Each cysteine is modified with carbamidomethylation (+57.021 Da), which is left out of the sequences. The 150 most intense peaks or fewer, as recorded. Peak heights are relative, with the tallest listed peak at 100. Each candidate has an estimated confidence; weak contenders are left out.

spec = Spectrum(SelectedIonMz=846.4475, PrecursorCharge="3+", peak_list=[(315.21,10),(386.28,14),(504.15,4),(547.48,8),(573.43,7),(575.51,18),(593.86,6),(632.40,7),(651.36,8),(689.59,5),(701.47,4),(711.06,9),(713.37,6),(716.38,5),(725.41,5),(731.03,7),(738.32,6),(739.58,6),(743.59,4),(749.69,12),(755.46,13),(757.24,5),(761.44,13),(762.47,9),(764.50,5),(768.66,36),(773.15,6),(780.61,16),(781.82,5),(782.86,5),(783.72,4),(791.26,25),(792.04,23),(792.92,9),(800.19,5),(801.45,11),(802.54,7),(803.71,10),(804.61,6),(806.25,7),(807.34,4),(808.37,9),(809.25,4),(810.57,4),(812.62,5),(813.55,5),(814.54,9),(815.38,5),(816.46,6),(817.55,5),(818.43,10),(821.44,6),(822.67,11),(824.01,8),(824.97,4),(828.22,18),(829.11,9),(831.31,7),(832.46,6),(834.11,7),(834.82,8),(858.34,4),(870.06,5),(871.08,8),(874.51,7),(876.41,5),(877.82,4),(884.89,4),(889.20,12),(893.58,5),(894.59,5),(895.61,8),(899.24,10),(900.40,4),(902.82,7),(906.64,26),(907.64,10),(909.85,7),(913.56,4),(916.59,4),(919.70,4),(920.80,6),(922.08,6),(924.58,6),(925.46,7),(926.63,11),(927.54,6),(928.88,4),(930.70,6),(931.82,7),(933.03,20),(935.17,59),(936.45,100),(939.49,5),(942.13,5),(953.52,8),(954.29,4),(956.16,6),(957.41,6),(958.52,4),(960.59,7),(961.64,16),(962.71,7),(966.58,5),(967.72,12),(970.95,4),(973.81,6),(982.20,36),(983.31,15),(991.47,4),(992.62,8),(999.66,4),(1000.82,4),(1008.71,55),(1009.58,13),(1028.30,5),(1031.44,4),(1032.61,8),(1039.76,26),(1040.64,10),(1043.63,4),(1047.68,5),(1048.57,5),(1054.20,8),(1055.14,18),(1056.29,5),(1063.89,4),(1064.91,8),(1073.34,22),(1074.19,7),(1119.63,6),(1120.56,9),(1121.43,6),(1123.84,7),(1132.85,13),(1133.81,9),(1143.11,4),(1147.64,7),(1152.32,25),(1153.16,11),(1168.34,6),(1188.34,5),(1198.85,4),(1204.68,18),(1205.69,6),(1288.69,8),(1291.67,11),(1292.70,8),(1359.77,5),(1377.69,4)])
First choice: YAGTEFGPSNLVDKEKLDIVVSR
Confidence in the match: 0.99
Molecular formula: C113H181N29O37 | Calculated monoisotopic mass: 2536.3173 Da | Error: +1.3 ppm | Share of listed intensity explained: 21% | Backbone bonds with an ion: 10 of 22
Peak identities: y5 573.43, y7 801.45, y14++ 814.54, y16++ 906.64, y17++ 935.17, y18++ 1008.71, y19++ 1073.34, y20+++ 749.69, y21++ 1152.32, y21+++ 768.66, b19++ 1039.76, y11++ or b6-H2O 651.36, y7 isotope 802.54

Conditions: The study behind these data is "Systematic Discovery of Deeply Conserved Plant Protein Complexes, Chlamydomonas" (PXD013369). Taxon: Chlamydomonas reinhardtii. The protein sample was treated with trypsin for digestion. MS2 resolution: low (0.5 m/z tolerance).